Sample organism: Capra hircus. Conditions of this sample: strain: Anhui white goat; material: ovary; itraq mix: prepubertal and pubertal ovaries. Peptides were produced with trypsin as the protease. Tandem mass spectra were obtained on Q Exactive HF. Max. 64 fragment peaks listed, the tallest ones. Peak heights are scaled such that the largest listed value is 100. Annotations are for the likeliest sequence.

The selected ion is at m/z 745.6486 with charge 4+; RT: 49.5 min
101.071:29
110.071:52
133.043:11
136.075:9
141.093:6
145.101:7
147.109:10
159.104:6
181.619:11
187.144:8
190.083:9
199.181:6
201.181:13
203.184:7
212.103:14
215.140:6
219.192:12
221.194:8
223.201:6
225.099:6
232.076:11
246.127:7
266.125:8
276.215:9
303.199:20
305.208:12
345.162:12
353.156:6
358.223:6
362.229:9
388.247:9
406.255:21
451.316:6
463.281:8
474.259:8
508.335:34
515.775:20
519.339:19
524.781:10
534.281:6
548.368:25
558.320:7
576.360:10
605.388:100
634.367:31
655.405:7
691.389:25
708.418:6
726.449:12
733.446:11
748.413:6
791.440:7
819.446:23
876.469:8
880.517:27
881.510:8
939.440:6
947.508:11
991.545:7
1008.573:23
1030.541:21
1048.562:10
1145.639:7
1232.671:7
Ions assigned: no ion series assigned
First choice: no peptide assigned
Neutral mass: 2978.565 Da